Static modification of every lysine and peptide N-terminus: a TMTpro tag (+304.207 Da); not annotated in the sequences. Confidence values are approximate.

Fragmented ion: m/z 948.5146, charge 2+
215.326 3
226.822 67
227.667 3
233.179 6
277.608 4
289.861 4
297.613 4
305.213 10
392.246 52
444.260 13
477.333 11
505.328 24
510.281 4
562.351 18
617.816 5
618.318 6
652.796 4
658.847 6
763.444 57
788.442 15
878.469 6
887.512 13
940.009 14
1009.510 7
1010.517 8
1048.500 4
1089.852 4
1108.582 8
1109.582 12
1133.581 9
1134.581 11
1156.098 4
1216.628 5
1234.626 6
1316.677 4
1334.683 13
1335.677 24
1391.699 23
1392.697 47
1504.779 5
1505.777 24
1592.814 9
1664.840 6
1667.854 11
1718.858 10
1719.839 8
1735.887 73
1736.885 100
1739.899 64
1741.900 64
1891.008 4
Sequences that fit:
#1 SIGPEVMDTVFQIR (99%)
Elemental formula: C78[13C]7H139N19[15N]2O25S | Bond coverage: 8 of 13 | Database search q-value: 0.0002
Matched peaks:
215.326 3 ?
226.822 67 ?
227.667 3 ?
233.179 6 ?
277.608 4 ?
289.861 4 ?
297.613 4 ?
305.213 10 tag ion
392.246 52 b1
444.260 13 ?
477.333 11 a2
505.328 24 b2
510.281 4 ?
562.351 18 b3
617.816 5 ?
618.318 6 ?
652.796 4 ?
658.847 6 ?
763.444 57 y6
788.442 15 b5
878.469 6 y7
887.512 13 b6
940.009 14 parent-NH3²⁺
1009.510 7 y8
1010.517 8 y8 isotope
1048.500 4 ?
1089.852 4 ?
1108.582 8 y9
1109.582 12 ?
1133.581 9 b8
1134.581 11 b8 isotope
1156.098 4 ?
1216.628 5 b9-H2O
1234.626 6 b9
1316.677 4 y11-H2O
1334.683 13 y11
1335.677 24 ?
1391.699 23 y12
1392.697 47 ?
1504.779 5 y13
1505.777 24 ?
1592.814 9 ?
1664.840 6 ?
1667.854 11 ?
1718.858 10 ?
1719.839 8 ?
1735.887 73 ?
1736.885 100 ?
1739.899 64 ?
1741.900 64 ?
1891.008 4 ?

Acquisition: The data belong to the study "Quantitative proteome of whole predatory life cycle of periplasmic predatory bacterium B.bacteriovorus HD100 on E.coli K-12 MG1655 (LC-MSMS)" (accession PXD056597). Origin (species): Bdellovibrio bacteriovorus HD100. Sample conditions: strain: HD100 and K-12 MG1655; material: cell pellet; genotype: wild type; medium: Ca/HEPES buffer. The proteins were cleaved with trypsin. Instrument | Orbitrap Fusion Lumos.